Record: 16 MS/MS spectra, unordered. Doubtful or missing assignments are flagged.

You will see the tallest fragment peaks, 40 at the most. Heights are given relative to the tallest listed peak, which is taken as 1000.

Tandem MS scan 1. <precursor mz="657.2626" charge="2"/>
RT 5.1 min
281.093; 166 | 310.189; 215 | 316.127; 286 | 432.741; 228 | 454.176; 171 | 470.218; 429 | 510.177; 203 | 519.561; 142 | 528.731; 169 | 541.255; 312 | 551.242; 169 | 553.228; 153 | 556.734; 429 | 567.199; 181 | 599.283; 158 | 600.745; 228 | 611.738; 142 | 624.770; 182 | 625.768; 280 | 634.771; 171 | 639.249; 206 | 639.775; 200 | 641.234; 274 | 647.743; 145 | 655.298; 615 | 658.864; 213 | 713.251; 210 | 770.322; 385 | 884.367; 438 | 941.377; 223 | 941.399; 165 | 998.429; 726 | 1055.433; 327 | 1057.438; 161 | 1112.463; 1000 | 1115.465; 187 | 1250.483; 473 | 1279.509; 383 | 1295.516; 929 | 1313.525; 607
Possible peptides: none found
Neutral mass: 1312.511 Da

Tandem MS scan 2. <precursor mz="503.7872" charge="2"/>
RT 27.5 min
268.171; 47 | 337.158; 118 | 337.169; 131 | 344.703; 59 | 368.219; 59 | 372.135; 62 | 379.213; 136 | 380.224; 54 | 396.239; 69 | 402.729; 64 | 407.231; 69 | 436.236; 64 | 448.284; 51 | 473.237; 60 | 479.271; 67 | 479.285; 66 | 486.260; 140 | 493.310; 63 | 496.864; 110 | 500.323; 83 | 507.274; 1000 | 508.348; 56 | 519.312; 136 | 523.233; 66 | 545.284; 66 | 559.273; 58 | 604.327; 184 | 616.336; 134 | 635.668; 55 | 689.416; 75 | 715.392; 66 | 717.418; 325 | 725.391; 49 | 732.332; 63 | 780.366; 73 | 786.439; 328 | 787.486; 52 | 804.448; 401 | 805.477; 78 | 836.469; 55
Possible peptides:
1) AVAHQPISIA (confidence 99%)
Intensity explained: 54% | Neutral mass: 1005.560 Da | Cleavage: one end was not made by the enzyme | Residues the ladder does not order: A1-V2, A3-H4, I9-A10
Fragment ions: 379.213: b4, 402.729: b8++, 436.236: int(VAHQ), 507.274: b5, 604.327: b6, 689.416: a7, 717.418: b7, 786.439: b8-H2O, 804.448: b8, 836.469: y8

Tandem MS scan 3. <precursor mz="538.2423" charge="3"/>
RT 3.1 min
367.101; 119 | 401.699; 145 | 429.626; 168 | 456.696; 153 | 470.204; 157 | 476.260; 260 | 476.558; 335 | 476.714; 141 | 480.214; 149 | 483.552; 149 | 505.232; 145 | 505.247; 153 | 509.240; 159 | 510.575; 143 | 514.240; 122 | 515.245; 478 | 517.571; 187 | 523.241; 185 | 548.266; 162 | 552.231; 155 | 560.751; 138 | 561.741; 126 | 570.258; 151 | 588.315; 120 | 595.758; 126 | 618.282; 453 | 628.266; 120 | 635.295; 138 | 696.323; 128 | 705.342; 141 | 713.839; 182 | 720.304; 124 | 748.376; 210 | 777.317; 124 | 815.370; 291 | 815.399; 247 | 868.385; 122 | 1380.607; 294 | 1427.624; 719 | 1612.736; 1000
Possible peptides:
1) SVC(+57.02)K(+57.02)EHYHHAC(+57.02)K (confidence 15%)
2) (+57.02)-SVC(+57.02)KEHYHHAC(+57.02)K (confidence 15%)
3) SVC(+57.02)KE(+57.02)HYHHAC(+57.02)K (confidence 5%)
Neutral mass: 1611.705 Da
Fragment ions for the first candidate: 476.714: y7++, 514.240: b4-H2O, 515.245: y4, 618.282: b9++, 815.370: y6

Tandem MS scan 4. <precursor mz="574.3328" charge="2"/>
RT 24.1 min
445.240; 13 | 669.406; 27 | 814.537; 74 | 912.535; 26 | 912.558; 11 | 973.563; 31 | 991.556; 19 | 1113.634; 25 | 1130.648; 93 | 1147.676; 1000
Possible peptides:
1) RK(+57.02)EFIIER (confidence 25%)
2) RKE(+57.02)FIIER (confidence 5%)
3) RKEFIIE(+57.02)R (confidence 5%)
Neutral mass: 1146.651 Da
Fragment ions for the first candidate: 973.563: b7, 991.556: y7

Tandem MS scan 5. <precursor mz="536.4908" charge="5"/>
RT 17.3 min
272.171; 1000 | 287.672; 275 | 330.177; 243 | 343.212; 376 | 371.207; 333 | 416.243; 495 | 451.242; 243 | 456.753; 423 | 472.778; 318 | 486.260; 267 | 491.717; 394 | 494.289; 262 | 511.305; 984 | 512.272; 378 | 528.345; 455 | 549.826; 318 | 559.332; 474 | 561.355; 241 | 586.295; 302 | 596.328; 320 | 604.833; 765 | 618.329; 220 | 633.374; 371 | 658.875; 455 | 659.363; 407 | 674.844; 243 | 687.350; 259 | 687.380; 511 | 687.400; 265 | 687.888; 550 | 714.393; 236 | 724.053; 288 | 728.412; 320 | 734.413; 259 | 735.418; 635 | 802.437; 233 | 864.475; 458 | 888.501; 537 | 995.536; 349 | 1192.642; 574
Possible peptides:
1) (+57.02)-RKEDTPKPAQPGQAPRPAGGAPAAPR (confidence 15%)
2) RK(+57.02)EDTPKPAQPGQAPRPAGGAPAAPR (confidence 15%)
3) RKE(+57.02)DTPKPAQPGQAPRPAGGAPAAPR (confidence 5%)
Neutral mass: 2677.418 Da
Fragment ions for the first candidate: 272.171: y2, 343.212: y3, 456.753: b7++, 511.305: y5, 586.295: b4, 604.833: b10++, 658.875: y14++, 687.350: b5, 687.380: y15++, 687.888: y15++ iso1, 864.475: y10

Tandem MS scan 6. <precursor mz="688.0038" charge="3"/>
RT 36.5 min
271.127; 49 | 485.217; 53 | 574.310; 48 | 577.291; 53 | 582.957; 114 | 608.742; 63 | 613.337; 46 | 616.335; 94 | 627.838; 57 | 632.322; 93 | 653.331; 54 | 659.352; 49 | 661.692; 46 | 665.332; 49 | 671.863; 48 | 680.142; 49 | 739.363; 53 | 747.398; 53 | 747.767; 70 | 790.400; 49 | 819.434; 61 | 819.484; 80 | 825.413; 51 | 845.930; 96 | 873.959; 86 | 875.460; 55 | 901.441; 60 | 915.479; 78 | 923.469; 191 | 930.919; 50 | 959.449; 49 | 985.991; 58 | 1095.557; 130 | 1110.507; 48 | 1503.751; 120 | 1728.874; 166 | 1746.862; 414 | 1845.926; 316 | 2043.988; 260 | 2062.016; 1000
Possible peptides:
1) SEVGWNHYDTIKELENK (confidence 35%)
Neutral mass: 2060.990 Da
Fragment ions: 582.957: y14+++, 632.322: y5, 901.441: b15++, 923.469: y15++, 1503.751: y12, 1746.862: y14, 1845.926: y15

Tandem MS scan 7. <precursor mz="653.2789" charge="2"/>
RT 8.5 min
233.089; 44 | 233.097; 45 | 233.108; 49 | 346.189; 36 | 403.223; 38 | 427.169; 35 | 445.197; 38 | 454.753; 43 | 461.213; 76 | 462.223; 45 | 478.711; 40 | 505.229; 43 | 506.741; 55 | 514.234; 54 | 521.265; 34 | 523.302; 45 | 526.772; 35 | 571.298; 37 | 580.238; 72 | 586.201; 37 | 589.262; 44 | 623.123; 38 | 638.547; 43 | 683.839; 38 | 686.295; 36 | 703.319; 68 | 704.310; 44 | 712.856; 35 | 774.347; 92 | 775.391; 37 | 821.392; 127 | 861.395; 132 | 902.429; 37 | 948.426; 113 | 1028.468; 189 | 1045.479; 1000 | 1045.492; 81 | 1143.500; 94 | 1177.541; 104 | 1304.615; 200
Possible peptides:
1) EMPSSANQN(+0.98)GNR (confidence 95%)
Intensity explained: 58% | Neutral mass: 1304.543 Da | Residues the ladder does not order: E1-M2, G10-R12
Fragment ions: 233.097: a2, 346.189: y3, 427.169: b4-H2O, 461.213: y4, 514.234: y10-H2O++, 580.238: y11-NH3++, 589.262: y5, 686.295: y6-NH3, 703.319: y6, 774.347: y7, 861.395: y8, 948.426: y9, 1028.468: y10-NH3, 1045.479: y10

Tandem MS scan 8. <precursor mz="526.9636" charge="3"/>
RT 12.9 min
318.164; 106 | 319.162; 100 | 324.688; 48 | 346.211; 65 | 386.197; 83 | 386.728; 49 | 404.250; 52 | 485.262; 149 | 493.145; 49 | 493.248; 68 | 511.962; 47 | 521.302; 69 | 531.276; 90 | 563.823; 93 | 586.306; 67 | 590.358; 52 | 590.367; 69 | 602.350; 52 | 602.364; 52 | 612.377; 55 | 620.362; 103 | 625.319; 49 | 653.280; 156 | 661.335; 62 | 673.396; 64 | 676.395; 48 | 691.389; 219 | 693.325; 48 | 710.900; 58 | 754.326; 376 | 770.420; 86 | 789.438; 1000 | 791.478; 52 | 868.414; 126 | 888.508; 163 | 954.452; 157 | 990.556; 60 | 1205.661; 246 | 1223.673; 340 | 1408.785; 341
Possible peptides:
1) (+57.02)-IGKPHTVPC(+57.02)KVTGK (confidence 35%)
Neutral mass: 1577.869 Da
Fragment ions: 386.728: b7-H2O++, 404.250: y4, 485.262: int(VPC(+57.02)K), 521.302: precursor-NH3+++, 586.306: int(PC(+57.02)KVT), 590.358: b5, 673.396: b6-H2O, 676.395: y12++, 691.389: b6, 789.438: y7, 888.508: y8, 1205.661: y11-H2O, 1223.673: y11, 1408.785: y13

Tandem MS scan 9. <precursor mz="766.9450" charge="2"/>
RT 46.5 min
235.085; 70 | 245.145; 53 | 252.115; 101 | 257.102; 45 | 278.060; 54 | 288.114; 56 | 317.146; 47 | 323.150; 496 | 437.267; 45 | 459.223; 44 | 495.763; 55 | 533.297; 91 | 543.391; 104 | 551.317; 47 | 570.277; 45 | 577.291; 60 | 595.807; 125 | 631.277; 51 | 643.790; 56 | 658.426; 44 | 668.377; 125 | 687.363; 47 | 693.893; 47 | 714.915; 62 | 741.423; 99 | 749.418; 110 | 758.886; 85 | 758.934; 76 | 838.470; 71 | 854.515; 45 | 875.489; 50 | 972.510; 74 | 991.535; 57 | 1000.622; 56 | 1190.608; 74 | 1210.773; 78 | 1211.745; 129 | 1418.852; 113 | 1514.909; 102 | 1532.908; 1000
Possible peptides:
1) NHAPIATAVDIGILK (confidence 90%)
Intensity explained: 58% | Taxon: Arabidopsis thaliana | Neutral mass: 1531.875 Da | Cleavage: one end was not made by the enzyme | Residues the ladder does not order: P4-I5, A6-V9, I11-L14
Fragment ions: 235.085: b2-NH3, 252.115: b2, 323.150: b3, 495.763: b10++, 533.297: b5, 543.391: y5, 658.426: y6, 687.363: b7-H2O, 693.893: b14++, 875.489: b9, 972.510: b10-H2O, 1000.622: y10, 1210.773: y12, 1418.852: y14, 1532.908: precursor

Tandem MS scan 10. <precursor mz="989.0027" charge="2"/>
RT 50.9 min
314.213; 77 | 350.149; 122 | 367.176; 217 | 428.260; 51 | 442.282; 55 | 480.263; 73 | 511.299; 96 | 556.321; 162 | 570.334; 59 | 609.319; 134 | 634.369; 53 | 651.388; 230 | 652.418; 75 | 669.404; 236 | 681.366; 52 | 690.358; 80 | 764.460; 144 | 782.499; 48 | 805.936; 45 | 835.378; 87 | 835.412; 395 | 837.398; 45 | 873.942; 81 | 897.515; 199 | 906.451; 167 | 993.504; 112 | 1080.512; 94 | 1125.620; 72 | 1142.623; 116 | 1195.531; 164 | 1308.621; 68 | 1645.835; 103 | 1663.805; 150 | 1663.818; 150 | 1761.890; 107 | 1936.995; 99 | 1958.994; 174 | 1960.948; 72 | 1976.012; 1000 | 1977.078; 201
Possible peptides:
1) TLVQNLLDSSAPEELPNH (confidence 90%)
Intensity explained: 47% | Taxon: Arabidopsis thaliana | Neutral mass: 1975.991 Da | Cleavage: one end was not made by the enzyme | Residues the ladder does not order: T1-V3, Q4-N5, P12-E14, P16-H18
Fragment ions: 314.213: b3, 350.149: y3-NH3, 367.176: y3, 480.263: y4, 556.321: b5, 651.388: b6-H2O, 669.404: b6, 764.460: b7-H2O, 782.499: b7, 835.412: y7, 897.515: b8, 906.451: y8, 1080.512: y10, 1142.623: b11, 1195.531: y11, 1308.621: y12, 1663.805: y15

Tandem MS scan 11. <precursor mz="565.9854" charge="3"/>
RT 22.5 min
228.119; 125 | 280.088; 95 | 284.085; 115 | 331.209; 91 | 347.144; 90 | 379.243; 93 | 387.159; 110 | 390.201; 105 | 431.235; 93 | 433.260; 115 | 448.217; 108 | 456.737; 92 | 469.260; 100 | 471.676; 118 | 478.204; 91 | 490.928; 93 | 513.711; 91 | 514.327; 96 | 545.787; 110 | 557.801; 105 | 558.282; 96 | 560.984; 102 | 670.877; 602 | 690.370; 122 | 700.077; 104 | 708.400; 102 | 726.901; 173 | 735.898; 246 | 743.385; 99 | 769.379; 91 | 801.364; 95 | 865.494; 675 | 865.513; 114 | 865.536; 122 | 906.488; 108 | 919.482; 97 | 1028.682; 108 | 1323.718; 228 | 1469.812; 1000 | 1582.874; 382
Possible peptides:
1) IIEFAEKPK(+57.02)GEHLK (confidence 15%)
2) IIEFAEKPKGEHLK(+57.02) (confidence 10%)
3) IIEFAEKPKGEH(+57.02)LK (confidence 5%)
4) IIEFAEKPKGE(+57.02)HLK (confidence 5%)
Neutral mass: 1694.934 Da
Fragment ions for the first candidate: 379.243: y3-H2O, 390.201: int(IEF), 670.877: y11++, 865.494: y7, 1323.718: y11-NH3, 1582.874: y13

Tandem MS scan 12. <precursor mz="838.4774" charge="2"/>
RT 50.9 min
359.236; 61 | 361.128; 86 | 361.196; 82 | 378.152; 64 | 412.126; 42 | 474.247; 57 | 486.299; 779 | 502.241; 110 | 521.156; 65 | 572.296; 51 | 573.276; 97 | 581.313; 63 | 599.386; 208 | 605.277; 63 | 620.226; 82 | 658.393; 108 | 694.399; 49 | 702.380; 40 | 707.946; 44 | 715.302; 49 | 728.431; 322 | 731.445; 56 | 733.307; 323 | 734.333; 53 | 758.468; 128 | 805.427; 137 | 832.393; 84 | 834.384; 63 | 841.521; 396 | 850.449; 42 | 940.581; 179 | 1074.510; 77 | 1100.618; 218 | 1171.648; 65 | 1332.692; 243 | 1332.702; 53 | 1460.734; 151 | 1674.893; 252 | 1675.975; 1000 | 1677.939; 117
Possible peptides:
1) FNVLK(+57.02)VIPAGASAFGK (confidence 35%)
Neutral mass: 1674.940 Da
Fragment ions: 658.393: y13++, 758.468: b6, 805.427: y9

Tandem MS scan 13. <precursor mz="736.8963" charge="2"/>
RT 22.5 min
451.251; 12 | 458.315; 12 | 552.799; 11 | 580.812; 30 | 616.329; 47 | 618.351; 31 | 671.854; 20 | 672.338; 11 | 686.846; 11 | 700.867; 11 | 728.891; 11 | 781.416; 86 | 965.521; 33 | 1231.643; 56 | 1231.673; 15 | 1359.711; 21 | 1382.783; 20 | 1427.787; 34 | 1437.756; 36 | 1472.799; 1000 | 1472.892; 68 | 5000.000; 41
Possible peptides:
1) LQAGH(+57.02)KYC(+57.02)LLGR (confidence 35%)
2) LQAGHK(+57.02)YC(+57.02)LLGR (confidence 35%)
Neutral mass: 1471.778 Da
Fragment ions for the first candidate: 458.315: y4, 580.812: y9++, 616.329: y10++, 618.351: y5, 671.854: y11-NH3++, 781.416: y6, 1231.643: y10, 1359.711: y11, 1472.799: precursor

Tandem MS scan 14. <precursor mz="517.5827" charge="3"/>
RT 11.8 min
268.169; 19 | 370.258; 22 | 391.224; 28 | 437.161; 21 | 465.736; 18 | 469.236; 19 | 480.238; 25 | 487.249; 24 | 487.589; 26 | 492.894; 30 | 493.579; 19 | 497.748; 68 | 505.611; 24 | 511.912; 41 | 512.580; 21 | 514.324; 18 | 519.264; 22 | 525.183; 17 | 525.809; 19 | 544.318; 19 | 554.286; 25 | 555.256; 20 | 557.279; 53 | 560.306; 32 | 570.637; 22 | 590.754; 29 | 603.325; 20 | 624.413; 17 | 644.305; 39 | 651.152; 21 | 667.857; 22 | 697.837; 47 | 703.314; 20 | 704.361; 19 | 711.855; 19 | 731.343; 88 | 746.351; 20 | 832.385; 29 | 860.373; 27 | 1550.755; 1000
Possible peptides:
1) RLD(+57.02)DSSEC(+57.02)VTRR (confidence 20%)
2) (+57.02)-RLDDSSEC(+57.02)VTRR (confidence 10%)
Neutral mass: 1549.726 Da
Fragment ions for the first candidate: 497.748: y8++, 511.912: precursor-NH3+++, 514.324: y4-NH3, 555.256: y9++, 557.279: b4, 644.305: b5, 697.837: y11++, 731.343: b6, 832.385: a7, 860.373: b7, 1550.755: precursor

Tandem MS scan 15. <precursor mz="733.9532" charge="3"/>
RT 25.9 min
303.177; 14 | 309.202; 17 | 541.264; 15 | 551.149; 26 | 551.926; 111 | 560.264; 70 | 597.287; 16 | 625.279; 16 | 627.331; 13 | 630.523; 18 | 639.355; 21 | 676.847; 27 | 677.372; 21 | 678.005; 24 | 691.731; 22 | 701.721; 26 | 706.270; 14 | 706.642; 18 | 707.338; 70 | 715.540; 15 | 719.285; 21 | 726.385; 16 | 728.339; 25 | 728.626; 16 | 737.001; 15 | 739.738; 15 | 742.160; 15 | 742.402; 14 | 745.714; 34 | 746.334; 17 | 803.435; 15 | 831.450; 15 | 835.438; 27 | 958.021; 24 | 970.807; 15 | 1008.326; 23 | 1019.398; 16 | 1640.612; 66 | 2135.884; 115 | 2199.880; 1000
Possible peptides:
1) C(+39.99)C(+57.02)EDGMRDNPM(+15.99)KFPC(+57.02)QR (confidence 35%)
Neutral mass: 2198.838 Da
Fragment ions: 303.177: y2, 560.264: y4, 597.287: y9++, 707.338: y5, 835.438: y6, 1640.612: b13, 2199.880: precursor

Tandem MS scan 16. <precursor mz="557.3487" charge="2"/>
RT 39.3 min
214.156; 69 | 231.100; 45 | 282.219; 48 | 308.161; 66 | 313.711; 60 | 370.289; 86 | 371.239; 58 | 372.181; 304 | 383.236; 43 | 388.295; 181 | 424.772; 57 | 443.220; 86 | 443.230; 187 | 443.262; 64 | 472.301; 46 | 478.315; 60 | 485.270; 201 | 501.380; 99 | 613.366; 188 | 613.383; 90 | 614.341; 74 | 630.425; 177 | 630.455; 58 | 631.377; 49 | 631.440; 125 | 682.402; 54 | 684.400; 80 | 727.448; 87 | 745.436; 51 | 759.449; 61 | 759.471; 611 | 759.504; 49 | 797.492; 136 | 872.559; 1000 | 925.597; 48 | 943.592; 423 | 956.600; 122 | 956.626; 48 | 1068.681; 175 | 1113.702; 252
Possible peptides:
1) (+57.02)-LALEEIKLK (confidence 85%)
Intensity explained: 62% | Neutral mass: 1112.683 Da | Residues the ladder does not order: K7-K9
Fragment ions: 214.156: a2, 371.239: y6-H2O++, 372.181: int(LEE), 388.295: y3, 443.220: int(ALEE), 472.301: y8++, 485.270: int(LEEI), 501.380: y4, 630.425: y5, 759.471: y6, 872.559: y7, 925.597: y8-H2O, 943.592: y8, 1113.702: precursor

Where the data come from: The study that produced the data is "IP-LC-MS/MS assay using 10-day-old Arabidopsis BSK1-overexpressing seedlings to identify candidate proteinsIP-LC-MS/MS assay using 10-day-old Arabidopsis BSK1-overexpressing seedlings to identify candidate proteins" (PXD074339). Biological source: Arabidopsis thaliana. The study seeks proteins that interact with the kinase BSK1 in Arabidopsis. Recorded for this sample: material: seedlings; time: 10 days; extract: anti-GFP immunoprecipitation. Enzyme used for proteolysis: trypsin. Fragmentation was carried out by CID, with timsTOF Pro as the instrument.